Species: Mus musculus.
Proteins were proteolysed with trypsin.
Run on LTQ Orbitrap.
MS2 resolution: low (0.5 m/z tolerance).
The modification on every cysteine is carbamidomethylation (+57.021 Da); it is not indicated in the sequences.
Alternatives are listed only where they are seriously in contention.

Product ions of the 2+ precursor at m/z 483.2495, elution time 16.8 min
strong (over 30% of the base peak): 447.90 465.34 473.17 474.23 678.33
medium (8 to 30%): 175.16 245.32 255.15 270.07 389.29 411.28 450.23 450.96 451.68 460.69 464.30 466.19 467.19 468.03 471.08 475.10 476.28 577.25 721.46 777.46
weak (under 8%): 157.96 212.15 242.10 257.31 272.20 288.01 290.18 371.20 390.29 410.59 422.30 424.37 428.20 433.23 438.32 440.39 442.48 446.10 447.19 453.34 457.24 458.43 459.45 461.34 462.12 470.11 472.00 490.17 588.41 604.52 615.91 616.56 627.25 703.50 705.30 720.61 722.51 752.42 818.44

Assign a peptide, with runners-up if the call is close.
STVTSTVDR
Conf.: secure

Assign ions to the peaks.
| m/z | ion |
|---|---|
| 474.23 | prec-H2O++ |
| 678.33 | y6 |
| 777.46 | y7 |
| 577.25 | y5 or b6 |
| 389.29 | y3 |
| 175.16 | y1 |
| 270.07 | b3-H2O |
| 476.28 | b5 |
| 272.20 | y2-H2O |
| 390.29 | y3 13C |
| 290.18 | y2 |

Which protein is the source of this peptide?
Collagenase 3 (Mmp13, P33435), residues 60 to 68.